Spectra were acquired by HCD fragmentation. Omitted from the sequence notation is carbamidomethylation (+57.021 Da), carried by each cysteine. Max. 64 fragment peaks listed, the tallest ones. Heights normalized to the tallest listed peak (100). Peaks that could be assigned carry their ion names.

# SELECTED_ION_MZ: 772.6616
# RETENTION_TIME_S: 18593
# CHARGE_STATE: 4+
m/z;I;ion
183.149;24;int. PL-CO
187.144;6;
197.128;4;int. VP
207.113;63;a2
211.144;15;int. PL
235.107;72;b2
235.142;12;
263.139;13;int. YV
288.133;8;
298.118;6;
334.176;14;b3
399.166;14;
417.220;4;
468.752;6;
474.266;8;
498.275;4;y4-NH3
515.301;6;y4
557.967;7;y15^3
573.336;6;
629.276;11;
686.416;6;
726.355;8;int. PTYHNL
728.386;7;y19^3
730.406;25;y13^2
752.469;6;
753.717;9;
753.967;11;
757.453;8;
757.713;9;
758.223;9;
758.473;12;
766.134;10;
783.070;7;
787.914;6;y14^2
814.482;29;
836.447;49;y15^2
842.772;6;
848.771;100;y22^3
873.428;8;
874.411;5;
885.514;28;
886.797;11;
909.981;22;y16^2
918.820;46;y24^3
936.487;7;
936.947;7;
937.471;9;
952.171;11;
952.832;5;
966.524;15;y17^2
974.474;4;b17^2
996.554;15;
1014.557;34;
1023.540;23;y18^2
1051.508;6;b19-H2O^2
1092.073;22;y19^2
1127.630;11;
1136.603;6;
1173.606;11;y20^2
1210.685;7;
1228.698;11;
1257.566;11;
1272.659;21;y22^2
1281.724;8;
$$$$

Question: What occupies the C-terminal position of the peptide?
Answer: That is arginine (R).

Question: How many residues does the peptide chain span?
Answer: 27 residues in total.

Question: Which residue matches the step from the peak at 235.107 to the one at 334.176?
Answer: They sit 99.069 apart, and that matches valine (V) (residue mass 99.068).

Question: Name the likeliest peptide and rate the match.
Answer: AYVPLPTYHNLFPDSMTATQLLVPSRR 99%

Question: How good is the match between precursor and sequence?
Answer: m/z calculated: 772.6576. Resulting error: +5.2 ppm.

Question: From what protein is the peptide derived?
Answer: RNA-binding protein 39 (RBM39, Q14498), residues 504 to 530.

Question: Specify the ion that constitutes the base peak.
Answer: m/z 848.771 is due to y22^3, that is, the last 22 residues (PTYHNLFPDSMTATQLLVPSRR), charge 3+.

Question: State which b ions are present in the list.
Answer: b2, b3 and b17.